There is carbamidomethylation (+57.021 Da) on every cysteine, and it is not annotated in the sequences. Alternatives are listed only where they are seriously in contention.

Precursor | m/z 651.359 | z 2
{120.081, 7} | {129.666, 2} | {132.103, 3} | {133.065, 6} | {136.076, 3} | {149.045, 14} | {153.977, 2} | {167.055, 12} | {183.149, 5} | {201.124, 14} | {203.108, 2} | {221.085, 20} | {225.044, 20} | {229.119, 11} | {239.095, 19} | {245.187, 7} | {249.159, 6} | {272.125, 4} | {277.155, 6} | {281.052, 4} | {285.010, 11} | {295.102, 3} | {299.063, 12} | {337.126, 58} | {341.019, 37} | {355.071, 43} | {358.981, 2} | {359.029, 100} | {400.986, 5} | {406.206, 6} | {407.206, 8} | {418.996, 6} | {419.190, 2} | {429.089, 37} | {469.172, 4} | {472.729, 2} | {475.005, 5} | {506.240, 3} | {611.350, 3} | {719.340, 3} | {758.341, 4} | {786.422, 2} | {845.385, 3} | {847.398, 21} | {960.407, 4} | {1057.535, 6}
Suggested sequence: GDVFGKDQPIIL (0.85)
Formula: C60H96N14O18
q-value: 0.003
Protein's organism: Danio rerio
Cleavage: one end was not made by the enzyme
Ions assigned: 847.398 -> b8+, 120.081 -> Imm-F, 245.187 -> y2+, 1057.535 -> b10+, 272.125 -> b3+, 132.103 -> y1+, 719.340 -> b7+, 419.190 -> b4+, 472.729 -> b9++

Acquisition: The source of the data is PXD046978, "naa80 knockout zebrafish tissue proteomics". Organism of origin: Danio rerio. Zebrafish carrying CRISPR knockout alleles of naa80, the actin N-terminal acetyltransferase, were used to test whether Naa80 acetylates actins in vivo. Skeletal muscle, heart and gut from wild-type, heterozygous and homozygous (two allele) adult fish were analysed by shotgun proteomics to read actin N-terminal acetylation status. The sample: material: gut; genotype: wild type. The protein sample was treated with trypsin for digestion. Acquisition details: instrument Orbitrap Exploris 480, fragmentation HCD.